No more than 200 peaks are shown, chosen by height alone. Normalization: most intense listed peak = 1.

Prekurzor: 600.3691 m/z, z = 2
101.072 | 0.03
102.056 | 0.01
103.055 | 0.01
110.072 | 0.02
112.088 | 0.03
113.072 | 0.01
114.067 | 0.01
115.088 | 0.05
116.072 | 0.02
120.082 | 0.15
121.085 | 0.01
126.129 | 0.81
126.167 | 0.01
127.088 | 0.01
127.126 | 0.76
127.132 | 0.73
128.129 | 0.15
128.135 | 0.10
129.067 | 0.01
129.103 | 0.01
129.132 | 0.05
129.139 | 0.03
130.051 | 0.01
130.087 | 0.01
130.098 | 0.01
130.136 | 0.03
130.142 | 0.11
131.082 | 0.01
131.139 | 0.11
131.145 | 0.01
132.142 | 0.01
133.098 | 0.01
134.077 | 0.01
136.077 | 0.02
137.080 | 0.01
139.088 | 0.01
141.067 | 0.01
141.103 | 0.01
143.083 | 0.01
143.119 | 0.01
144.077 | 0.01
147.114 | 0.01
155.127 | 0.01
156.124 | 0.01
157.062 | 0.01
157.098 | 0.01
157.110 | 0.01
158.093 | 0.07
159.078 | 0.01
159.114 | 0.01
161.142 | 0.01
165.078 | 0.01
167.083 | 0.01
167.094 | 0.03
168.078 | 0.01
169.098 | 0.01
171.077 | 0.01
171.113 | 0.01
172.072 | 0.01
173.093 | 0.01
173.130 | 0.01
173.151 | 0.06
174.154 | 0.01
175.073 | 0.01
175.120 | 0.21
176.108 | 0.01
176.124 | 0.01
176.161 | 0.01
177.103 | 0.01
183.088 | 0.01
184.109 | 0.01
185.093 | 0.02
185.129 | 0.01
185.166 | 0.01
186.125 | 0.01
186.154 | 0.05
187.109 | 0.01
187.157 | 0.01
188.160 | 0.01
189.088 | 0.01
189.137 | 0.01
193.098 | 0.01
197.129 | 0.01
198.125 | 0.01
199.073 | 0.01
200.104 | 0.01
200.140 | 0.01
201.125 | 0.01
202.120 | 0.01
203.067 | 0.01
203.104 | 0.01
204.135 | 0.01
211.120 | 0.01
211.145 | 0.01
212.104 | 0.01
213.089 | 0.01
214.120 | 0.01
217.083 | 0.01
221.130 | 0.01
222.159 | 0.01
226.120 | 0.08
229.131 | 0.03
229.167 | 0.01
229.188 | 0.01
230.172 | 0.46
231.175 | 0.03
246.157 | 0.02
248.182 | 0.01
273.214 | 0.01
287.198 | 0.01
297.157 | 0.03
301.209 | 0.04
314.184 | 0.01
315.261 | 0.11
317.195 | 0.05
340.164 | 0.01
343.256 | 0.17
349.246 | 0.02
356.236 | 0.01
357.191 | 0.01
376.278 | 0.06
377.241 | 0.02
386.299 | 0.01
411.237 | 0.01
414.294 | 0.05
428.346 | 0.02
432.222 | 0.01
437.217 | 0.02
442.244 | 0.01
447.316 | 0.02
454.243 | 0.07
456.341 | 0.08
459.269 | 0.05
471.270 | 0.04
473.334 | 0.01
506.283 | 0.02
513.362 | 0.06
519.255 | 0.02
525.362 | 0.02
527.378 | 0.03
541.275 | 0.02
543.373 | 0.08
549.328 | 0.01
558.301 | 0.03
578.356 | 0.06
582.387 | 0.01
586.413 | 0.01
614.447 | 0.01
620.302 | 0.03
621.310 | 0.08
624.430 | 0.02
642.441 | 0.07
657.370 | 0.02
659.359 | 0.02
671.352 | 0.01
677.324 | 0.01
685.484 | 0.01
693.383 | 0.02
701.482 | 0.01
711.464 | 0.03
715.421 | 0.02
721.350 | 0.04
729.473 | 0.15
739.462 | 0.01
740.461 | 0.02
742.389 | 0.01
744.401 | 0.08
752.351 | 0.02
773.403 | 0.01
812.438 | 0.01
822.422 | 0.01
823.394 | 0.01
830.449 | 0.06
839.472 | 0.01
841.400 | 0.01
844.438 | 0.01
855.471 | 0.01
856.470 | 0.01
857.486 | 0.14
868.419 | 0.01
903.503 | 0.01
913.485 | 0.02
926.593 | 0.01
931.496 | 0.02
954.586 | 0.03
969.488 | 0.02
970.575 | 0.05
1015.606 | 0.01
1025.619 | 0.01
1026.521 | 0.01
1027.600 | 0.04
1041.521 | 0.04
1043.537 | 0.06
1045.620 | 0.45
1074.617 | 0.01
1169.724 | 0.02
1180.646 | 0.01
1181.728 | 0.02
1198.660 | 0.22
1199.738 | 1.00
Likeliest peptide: (tmt)-LLSVSPQAR - 99%
Modifications: a TMT 6/10/11-plex tag on the N-terminus
Elemental formula: C50[13C]4H95N14[15N]O15
Calculated monoisotopic mass: 1198.7237 Da
Error: -0.0 ppm
Explained intensity: 67%
Backbone bonds with an ion: 7 of 8
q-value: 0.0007
Source protein: GNAT family N-acetyltransferase (H16_A1458, Q0KBM8)
Location: 103-111
Order not fixed by the main ion series: P6-Q7
Assigned peaks: 101.07 is immonium Q | 112.09 is immonium R-NH3 | 126.13 is tag reporter | 127.13 is tag reporter | 127.13 is tag reporter | 128.13 is tag reporter | 128.14 is tag reporter | 129.13 is tag reporter | 129.14 is tag reporter | 130.14 is tag reporter | 130.14 is tag reporter | 131.14 is tag reporter | 131.15 is tag reporter | 132.14 is tag reporter iso1 | 157.11 is y1-H2O | 158.09 is y1-NH3 | 175.12 is y1 | 176.12 is y1 iso1 | 229.13 is y2-NH3 | 230.17 is cleaved tag | 231.18 is cleaved tag iso1 | 246.16 is y2 | 297.16 is internal PQA | 315.26 is a1 | 343.26 is b1 | 357.19 is y3-NH3 | 428.35 is a2 | 454.24 is y4-NH3 | 456.34 is b2 | 471.27 is y4 | 525.36 is b3-H2O | 541.28 is y5-NH3 | 543.37 is b3 | 558.30 is y5 | 614.45 is a4 | 624.43 is b4-H2O | 642.44 is b4 | 657.37 is y6 | 701.48 is a5 | 711.46 is b5-H2O | 729.47 is b5 | 744.40 is y7 | 839.47 is y8-H2O | 857.49 is y8 | 926.59 is a7 | 954.59 is b7 | 1025.62 is b8 | 1199.74 is prec

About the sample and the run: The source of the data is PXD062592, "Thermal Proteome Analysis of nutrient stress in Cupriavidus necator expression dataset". Organism(s): Cupriavidus necator H16. Sample details: strain: H16; material: cells. Digestion of the proteins employed trypsin. Instrument = Q Exactive. Fragment peaks have been charge-reduced to 1+ wherever their charge could be determined.